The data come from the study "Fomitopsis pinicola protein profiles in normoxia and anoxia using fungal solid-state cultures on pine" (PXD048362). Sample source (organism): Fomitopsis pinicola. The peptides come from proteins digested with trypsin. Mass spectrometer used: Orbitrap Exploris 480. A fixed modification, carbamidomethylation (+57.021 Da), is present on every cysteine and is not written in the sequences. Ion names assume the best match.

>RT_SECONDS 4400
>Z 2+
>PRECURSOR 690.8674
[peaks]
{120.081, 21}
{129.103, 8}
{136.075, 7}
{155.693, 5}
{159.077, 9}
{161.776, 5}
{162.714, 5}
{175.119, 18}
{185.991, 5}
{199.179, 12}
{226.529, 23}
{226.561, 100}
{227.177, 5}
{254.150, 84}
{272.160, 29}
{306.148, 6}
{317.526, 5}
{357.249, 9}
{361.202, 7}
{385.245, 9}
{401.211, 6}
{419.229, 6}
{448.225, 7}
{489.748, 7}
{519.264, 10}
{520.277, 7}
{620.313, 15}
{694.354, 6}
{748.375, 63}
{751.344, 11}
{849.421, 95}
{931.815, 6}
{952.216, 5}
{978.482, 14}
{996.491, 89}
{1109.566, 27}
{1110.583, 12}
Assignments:
ion	m/z
y1	175.12
y2	361.20
y3	448.23
y4	519.26
y5	620.31
y7	748.38
y8	849.42
y9	996.49
y10	1109.57
b2	159.08
b3	272.16
b4	385.25
y9-H2O	978.48
y9-H2O^2+	489.75
b3-H2O	254.15
a4	357.25
int LL-CO	199.18
int LL	227.18
int FTG	306.15
int LFTG	419.23
imm F	120.08
First choice: GTLLFTGATASWR (prob. 99%)
Modified residues: none; Calculated mass: 1379.7197 Da; Cleavages seen: 10 of 12; Precursor neutral mass: 1379.720 Da; Order not fixed by the main ion series: G1-T2, G7-A8